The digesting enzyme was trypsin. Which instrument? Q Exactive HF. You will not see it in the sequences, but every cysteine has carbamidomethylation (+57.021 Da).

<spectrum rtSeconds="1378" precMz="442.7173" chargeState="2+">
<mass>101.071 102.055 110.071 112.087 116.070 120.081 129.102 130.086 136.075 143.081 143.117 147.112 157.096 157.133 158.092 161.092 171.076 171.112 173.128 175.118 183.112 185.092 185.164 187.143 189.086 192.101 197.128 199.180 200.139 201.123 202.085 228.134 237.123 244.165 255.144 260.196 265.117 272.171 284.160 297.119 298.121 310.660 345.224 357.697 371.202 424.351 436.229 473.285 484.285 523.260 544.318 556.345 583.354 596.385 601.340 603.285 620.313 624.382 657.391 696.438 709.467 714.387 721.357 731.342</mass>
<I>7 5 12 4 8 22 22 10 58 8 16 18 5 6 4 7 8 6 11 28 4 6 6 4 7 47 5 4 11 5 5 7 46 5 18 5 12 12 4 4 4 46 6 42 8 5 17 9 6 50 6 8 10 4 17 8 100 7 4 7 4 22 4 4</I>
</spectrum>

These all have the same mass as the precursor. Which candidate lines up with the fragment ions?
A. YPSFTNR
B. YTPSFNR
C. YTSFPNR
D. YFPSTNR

Which one? B, YTPSFNR. Ion types: b and y; matched: 2 for A, 7 for B, 5 for C and 2 for D.

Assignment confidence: 99%
Fragment ions: 112.09: imm(R-NH3); 120.08: imm(F); 136.08: imm(Y); 157.10: int. PS-CO; 158.09: y1-NH3; 175.12: y1; 185.09: int. PS; 237.12: a2; 265.12: b2; 310.66: y5++; 436.23: y3; 523.26: y4; 603.29: y5-NH3; 620.31: y5; 721.36: y6